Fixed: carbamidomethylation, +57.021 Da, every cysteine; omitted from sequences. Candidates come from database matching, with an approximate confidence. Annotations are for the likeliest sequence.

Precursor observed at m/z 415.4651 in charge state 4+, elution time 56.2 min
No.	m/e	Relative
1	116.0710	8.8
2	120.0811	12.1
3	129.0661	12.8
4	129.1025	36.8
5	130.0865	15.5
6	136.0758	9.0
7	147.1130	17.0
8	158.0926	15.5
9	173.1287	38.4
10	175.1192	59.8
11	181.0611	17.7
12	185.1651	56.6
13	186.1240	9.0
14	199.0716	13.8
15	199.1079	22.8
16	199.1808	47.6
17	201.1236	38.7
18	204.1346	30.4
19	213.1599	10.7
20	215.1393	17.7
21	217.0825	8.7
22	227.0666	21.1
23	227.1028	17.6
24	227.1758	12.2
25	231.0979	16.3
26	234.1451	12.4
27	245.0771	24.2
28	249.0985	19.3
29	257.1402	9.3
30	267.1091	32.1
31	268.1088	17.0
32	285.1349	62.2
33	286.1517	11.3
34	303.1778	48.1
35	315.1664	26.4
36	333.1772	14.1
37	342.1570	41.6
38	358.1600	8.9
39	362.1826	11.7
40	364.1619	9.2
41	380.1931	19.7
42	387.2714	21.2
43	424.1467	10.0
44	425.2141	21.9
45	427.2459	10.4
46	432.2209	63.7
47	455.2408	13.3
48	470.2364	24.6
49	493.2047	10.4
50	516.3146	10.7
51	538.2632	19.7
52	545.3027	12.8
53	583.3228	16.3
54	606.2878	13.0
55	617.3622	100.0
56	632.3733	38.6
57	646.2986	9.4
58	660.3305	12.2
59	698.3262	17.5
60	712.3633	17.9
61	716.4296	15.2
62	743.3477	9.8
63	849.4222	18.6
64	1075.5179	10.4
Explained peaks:
147.1130,y_1+ +K
204.1346,y_2+ +G
333.1772,y_3+ +E
470.2364,y_4+ +H
583.3228,y_5+ +L
712.3633,y_6+ +E
849.4222,y_7+ +H
425.2141,y_7++
1075.5179,y_9+ +PE
538.2632,y_9++
227.1758,b_2+ +II
129.1025,y_1-H2O+
130.0865,y_1-NH3+
186.1240,y_2-H2O+
315.1664,y_3-H2O+
199.1808,a_2+
358.1600,internal-IED
362.1826,internal-HEL-H2O
364.1619,internal-PEH
380.1931,internal-HEL
493.2047,internal-PEHE
606.2878,internal-PEHEL
743.3477,internal-PEHELH
Sequence: IIEDLPEHELHEGK (99%)
Modifications: none | Molecular formula: C73H115N19O25 | Theoretical neutral mass: 1657.8312 Da | Precursor mass error: +0.1 ppm | Intensity explained: 29% | Residues whose order the peaks leave open: E3-L5, P6-E7
Probably co-isolated: FHGLQDIEQR, charge 3, m/z 414.88; its peaks: y_1+ 175.1192, b_2+ 285.1349, y_2+ 303.1778, b_3+ 342.1570, y_3+ 432.2209, b_4+ 455.2408, y_4+ 545.3027, y_5+ 660.3305, b_6+ 698.3262

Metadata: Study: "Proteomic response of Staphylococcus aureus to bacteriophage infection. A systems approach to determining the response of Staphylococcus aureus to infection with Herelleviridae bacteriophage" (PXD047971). Derived from Staphylococcus aureus. Sample conditions: strain: SA191REV (sequence type 239); material: cells; medium: LB. Enzyme: trypsin. Instrument used: Q Exactive HF.